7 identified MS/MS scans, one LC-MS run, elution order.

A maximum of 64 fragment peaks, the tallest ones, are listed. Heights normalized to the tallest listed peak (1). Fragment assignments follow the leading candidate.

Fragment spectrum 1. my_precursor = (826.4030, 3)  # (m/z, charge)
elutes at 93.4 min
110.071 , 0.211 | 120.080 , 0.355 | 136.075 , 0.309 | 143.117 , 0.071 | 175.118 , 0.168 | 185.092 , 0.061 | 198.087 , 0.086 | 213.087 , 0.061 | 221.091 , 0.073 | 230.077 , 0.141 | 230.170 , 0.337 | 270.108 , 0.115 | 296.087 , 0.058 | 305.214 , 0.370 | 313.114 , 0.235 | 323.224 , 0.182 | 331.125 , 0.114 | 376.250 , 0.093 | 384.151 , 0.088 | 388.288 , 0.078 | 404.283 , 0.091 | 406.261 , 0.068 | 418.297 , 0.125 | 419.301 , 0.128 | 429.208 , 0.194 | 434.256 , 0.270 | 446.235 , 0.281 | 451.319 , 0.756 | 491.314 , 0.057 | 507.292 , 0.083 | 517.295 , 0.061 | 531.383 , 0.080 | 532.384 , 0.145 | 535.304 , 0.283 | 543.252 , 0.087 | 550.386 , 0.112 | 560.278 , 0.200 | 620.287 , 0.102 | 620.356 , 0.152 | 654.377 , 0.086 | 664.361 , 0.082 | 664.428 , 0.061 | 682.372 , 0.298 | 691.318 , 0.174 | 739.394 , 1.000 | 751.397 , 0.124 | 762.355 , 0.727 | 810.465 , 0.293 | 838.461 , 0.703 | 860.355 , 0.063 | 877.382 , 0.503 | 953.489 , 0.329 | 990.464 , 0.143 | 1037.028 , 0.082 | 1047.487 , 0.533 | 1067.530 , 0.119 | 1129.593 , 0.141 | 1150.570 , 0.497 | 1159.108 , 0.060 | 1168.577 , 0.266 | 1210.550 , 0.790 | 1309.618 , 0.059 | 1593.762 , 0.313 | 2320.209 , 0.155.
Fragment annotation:
- 739.394: b4
- 1210.550: y11
- 762.355: y7
- 838.461: b5
- 1047.487: y10
- 877.382: y8
- 1150.570: b8-H2O
- 305.214: whole tag
- 120.080: Imm-F
- 953.489: b6
- 136.075: Imm-Y
- 682.372: b3
- 810.465: a5
- 535.304: b2
- 446.235: y4
- 434.256: b1
- 1168.577: b8
- 313.114: int N(deam)NT-H2O
- 560.278: y5
- 429.208: y4-NH3
- 691.318: y6
- 175.118: y1
- 990.464: y9
- 230.077: int N(deam)N
- 1067.530: b7
- 331.125: int N(deam)NT
- 543.252: y5-NH3
- 654.377: a3
- 664.361: b3-H2O
- 221.091: int YG
- 406.261: a1
- 860.355: y8-NH3
- 517.295: b2-H2O
- 185.092: int PS
- 1309.618: y12
Best candidate: (tmtpro)-ETFGVN(deam)NTVYGIDAMNPSSR
Confidence: fairly confident
Modified residues: a TMTpro tag on the N-terminus and deamidation on N6
Calculated monoisotopic mass: 2476.1865 Da
Explained intensity: 71%
Bonds covered: 17 of 19
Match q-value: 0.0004
Order not fixed by the main ion series: P17-S19

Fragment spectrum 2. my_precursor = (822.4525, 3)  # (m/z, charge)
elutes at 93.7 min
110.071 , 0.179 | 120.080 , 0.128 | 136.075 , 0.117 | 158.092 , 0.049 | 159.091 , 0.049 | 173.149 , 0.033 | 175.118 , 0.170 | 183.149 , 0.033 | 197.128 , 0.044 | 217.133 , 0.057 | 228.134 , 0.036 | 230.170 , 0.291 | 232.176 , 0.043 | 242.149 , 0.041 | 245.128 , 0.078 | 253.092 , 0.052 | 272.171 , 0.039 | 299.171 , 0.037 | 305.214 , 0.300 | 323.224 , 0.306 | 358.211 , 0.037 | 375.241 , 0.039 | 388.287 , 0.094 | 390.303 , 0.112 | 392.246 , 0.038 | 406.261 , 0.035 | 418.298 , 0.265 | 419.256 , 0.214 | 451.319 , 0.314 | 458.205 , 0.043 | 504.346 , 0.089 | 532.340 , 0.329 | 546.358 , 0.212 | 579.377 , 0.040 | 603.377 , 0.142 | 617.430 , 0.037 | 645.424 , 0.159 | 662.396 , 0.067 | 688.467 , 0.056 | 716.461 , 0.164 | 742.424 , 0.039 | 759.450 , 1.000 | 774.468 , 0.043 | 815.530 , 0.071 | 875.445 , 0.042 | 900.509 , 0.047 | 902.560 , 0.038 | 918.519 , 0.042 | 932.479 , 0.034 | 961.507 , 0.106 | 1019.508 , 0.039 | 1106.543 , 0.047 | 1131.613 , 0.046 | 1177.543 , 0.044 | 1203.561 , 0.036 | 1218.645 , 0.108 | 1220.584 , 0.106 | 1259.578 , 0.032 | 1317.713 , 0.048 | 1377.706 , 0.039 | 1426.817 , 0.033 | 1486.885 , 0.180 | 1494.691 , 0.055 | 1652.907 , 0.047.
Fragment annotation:
- 305.214: whole tag
- 418.298: b1
- 546.358: b2
- 175.118: y1
- 390.303: a1
- 1220.584: y12
- 158.092: y1-NH3
- 1106.543: y11
- 900.509: b6-H2O
- 774.468: b4
- 918.519: b6
- 272.171: y2
- 1019.508: y10
- 1203.561: y12-NH3
- 932.479: y9
Best candidate: (tmtpro)-LQLDGSLTLNSSSSSLQASPR
Confidence: fairly confident
Modified residues: a TMTpro tag on the N-terminus
Calculated monoisotopic mass: 2464.3094 Da
Explained intensity: 22%
Bonds covered: 10 of 20
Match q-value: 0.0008
Protein: Enhancer of mRNA-decapping protein 4 (Edc4, Q3UJB9)
Order not fixed by the main ion series: L3-D4, G5-S6, L7-L9, S13-S19

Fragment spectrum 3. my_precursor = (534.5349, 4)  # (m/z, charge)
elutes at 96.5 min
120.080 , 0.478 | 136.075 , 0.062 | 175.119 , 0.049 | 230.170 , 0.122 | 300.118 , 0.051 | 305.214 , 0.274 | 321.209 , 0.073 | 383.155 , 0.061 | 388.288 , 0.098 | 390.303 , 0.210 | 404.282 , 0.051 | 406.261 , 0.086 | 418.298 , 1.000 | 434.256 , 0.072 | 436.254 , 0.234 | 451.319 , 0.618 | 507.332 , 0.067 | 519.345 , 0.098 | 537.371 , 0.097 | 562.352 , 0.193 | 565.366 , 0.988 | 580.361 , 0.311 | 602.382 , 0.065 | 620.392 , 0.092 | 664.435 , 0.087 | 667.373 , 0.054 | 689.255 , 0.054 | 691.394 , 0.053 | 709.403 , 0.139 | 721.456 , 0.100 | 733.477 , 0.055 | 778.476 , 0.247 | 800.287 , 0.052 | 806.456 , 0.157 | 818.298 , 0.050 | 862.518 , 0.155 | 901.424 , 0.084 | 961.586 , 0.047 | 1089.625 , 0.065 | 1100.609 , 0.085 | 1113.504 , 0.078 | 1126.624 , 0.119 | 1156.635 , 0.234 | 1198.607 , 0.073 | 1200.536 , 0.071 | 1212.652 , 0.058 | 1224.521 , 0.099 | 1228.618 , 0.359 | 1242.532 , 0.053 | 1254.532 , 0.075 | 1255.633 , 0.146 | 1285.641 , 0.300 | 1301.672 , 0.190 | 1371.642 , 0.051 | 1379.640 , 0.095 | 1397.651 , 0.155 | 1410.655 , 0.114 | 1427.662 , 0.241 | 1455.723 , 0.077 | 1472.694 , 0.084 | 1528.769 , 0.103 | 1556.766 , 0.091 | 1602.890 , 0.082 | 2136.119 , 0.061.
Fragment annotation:
- 418.298: b1
- 565.366: b2
- 451.319: y1
- 120.080: Imm-F
- 1228.618: b9
- 580.361: y2
- 305.214: whole tag
- 778.476: b5
- 390.303: a1
- 562.352: y2-H2O
- 806.456: y4
- 1397.651: y10-NH3
- 709.403: y3
- 721.456: b4
- 537.371: a2
- 664.435: b3
- 691.394: y3-H2O
Best candidate: (tmtpro)-IFVGGLSPDTPEEK(tmtpro), carrying a calcium ion in place of two protons (+37.947 Da) at an undetermined site
Confidence: fairly confident
Protein: Heterogeneous nuclear ribonucleoprotein D0 (Hnrnpd, Q60668)

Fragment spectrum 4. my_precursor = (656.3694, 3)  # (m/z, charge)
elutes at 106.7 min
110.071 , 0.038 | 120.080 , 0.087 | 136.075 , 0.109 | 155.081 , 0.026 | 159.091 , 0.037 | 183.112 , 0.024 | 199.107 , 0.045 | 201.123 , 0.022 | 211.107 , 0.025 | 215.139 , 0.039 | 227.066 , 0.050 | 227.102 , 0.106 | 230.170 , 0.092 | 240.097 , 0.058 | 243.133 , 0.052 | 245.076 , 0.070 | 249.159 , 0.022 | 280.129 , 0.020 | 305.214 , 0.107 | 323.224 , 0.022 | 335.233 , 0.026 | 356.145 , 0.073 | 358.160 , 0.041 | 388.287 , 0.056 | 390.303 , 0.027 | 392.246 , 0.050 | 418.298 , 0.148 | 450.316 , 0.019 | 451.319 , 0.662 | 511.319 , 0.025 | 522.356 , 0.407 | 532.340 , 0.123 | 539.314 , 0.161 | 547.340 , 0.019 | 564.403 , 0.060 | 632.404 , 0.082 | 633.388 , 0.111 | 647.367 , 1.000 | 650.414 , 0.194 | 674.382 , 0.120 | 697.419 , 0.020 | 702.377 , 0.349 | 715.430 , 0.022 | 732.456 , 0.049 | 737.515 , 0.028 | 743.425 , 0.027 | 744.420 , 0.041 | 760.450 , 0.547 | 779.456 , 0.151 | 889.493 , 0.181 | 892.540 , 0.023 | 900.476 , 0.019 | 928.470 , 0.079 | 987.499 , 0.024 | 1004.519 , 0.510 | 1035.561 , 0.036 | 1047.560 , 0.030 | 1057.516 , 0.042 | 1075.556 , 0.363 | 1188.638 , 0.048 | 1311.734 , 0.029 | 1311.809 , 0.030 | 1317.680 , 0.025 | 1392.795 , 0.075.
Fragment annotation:
- 647.367: b3
- 451.319: y1
- 760.450: b4
- 1004.519: b6
- 522.356: y2
- 1075.556: b7
- 650.414: y3
- 889.493: b5
- 779.456: y4
- 418.298: b1
- 532.340: b2
- 633.388: y3-NH3
- 305.214: whole tag
- 632.404: y3-H2O
- 245.076: int ED
- 243.133: int LE
- 227.066: int ED-H2O
- 732.456: a4
- 1188.638: b8
- 358.160: int DLE
- 215.139: int LE-CO
- 1047.560: a7
- 743.425: b4-NH3
- 390.303: a1
- 1317.680: b9
- 987.499: b6-NH3
- 892.540: y5
Best candidate: (tmtpro)-LNDLEDALQ(deam)QAK(tmtpro)
Confidence: confident
Modified residues: a TMTpro tag on the N-terminus, deamidation on Q9 and a TMTpro tag on K12
Calculated monoisotopic mass: 1966.0868 Da
Explained intensity: 71%
Bonds covered: 11 of 11
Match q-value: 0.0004
Protein: Keratin, type II cytoskeletal 1 (KRT1, P04264)
Order not fixed by the main ion series: none

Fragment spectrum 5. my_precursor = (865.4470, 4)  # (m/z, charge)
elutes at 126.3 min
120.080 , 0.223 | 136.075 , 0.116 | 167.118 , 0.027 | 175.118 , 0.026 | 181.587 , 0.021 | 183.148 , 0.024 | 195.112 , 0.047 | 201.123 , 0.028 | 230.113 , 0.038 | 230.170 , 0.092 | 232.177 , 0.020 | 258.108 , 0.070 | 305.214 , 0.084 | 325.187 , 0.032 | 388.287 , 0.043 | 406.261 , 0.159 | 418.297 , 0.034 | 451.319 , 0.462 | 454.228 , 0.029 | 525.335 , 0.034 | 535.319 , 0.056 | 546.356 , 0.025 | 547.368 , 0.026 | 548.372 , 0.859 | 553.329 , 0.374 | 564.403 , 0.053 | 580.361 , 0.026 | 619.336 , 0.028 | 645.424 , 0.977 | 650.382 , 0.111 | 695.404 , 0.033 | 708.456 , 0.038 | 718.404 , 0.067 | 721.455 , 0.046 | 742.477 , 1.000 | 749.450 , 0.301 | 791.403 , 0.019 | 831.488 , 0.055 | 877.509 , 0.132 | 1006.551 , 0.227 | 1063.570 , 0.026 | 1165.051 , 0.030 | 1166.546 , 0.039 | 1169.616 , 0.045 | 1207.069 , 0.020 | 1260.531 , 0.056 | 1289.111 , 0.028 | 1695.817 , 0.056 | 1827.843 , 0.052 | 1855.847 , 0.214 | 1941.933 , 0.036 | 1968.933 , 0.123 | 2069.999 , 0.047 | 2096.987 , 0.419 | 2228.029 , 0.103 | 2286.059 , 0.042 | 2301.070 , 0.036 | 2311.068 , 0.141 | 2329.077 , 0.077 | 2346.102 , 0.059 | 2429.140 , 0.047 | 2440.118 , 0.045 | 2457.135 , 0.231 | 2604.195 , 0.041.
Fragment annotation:
- 742.477: y4
- 645.424: y3
- 548.372: y2
- 451.319: y1
- 2096.987: b14
- 553.329: b2
- 749.450: b4
- 2457.135: b17
- 1006.551: b6
- 120.080: Imm-F
- 1855.847: b12
- 406.261: b1
- 2311.068: b16-H2O
- 877.509: b5
- 1968.933: b13
- 136.075: Imm-Y
- 650.382: b3
- 2228.029: b15
- 305.214: whole tag
- 2329.077: b16
- 258.108: int QE
- 535.319: b2-H2O
- 1695.817: b11
- 1827.843: a12
- 195.112: int PP
- 2429.140: a17
- 721.455: a4
- 1169.616: b7
- 2440.118: b17-NH3
- 2604.195: b18
- 230.113: int TQ
- 2301.070: a16
- 525.335: a2
- 325.187: int PVQ
- 454.228: int PVQE
- 167.118: int PP-CO
Best candidate: (tmtpro)-TFPVQEYFLEDC(cam)IQMTQFIPPPK(tmtpro) + a sodium ion in place of a proton (+21.982 Da) (site open)
Confidence: fairly confident
Protein: ATP-dependent RNA helicase A (Dhx9, O70133)

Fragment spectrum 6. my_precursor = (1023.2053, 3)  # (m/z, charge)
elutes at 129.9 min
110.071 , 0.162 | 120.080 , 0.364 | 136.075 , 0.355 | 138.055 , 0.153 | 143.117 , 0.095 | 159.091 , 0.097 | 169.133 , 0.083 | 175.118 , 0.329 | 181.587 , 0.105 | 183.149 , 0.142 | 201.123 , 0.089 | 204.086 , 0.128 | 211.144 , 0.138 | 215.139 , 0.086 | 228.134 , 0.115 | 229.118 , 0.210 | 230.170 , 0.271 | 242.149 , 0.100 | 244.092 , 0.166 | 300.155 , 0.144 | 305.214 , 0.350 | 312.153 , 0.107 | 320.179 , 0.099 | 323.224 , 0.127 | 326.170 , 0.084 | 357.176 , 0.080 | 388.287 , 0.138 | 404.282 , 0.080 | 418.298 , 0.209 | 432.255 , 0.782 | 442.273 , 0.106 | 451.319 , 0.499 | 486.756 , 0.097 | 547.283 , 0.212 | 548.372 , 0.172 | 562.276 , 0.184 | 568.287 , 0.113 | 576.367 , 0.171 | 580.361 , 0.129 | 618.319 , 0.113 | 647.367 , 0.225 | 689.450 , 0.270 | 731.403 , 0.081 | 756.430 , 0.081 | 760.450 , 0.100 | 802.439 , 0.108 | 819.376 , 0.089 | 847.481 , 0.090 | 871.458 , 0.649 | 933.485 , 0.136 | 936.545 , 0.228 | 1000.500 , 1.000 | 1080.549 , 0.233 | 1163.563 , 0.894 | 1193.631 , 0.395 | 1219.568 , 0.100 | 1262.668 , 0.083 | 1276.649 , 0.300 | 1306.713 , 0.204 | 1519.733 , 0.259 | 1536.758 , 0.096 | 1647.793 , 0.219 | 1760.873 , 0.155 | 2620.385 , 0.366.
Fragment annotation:
- 1000.500: b7
- 1163.563: b8
- 432.255: y4
- 871.458: b6
- 1193.631: y11
- 120.080: Imm-F
- 136.075: Imm-Y
- 305.214: whole tag
- 175.118: y1
- 1276.649: b9
- 1519.733: b11
- 1080.549: y10
- 1647.793: b12
- 547.283: y5
- 1306.713: y12
- 244.092: int QD
- 110.071: Imm-H
- 1760.873: b13
- 300.155: int LAN(deam)
- 933.485: y9
- 618.319: y6
- 802.439: y8
- 442.273: b1
- 242.149: int LQ
- 320.179: b4-H2O 2+
- 201.123: int TV
- 731.403: y7
- 756.430: b5
- 357.176: int LQD
Best candidate: (tmtpro)-HGGTVDEYLQDQLIIFMALAN(deam)GISR as its M+1 isotope
Confidence: fairly confident
Modified residues: a TMTpro tag on the N-terminus and deamidation on N21
Calculated monoisotopic mass: 3065.5817 Da
Explained intensity: 60%
Bonds covered: 18 of 24
Protein: RNA 3'-terminal phosphate cyclase (RtcA, Q9D7H3)
Order not fixed by the main ion series: G2-V5, Q10-D11, G22-S24

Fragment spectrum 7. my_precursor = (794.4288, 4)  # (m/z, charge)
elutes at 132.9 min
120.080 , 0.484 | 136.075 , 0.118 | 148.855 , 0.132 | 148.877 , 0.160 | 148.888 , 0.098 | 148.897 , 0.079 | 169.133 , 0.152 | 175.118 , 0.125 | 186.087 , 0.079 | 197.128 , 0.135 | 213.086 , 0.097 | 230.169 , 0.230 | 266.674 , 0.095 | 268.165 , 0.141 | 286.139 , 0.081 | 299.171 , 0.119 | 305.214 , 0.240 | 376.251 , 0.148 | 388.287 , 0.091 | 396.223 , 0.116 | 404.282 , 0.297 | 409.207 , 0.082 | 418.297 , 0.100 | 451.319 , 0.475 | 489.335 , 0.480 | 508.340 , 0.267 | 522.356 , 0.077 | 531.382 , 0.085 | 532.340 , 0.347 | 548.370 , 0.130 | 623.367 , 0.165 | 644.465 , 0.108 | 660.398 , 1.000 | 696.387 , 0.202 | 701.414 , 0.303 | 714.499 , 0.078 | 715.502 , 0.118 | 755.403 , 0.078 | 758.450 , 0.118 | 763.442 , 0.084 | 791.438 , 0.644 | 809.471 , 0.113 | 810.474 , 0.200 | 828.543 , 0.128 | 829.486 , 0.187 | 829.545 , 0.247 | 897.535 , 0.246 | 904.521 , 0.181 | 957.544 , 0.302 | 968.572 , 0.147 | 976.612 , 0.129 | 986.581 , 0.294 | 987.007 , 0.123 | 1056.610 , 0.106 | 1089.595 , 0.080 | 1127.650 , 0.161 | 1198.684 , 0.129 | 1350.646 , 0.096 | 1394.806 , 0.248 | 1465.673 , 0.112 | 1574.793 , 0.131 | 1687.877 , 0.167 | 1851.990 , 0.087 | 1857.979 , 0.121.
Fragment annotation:
- 660.398: b3
- 791.438: b4
- 451.319: y1
- 532.340: b2
- 404.282: b1
- 508.340: y2
- 305.214: whole tag
- 904.521: b5
- 1687.877: y12
- 623.367: y3
- 1574.793: y11
- 987.007: y15 2+
- 1857.979: y14
- 299.171: int IGQ
- 763.442: a4
- 286.139: int IDG
- 1089.595: b7
Best candidate: (tmtpro)-VQQMIGQIDGLITQLETTQQDGK(tmtpro) with a sodium ion in place of a proton (+21.982 Da) (unlocalised)
Confidence: fairly confident
Protein: Mitochondrial proton/calcium exchanger protein (Letm1, Q9Z2I0)

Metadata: Organism(s): Mus musculus. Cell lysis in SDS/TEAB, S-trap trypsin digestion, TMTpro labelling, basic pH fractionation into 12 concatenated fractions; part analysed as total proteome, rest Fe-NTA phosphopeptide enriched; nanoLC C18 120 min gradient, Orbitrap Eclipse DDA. Sample details: material: chondrocytes; extract: total protein (unenriched); fraction: 10. Digestion protease: trypsin.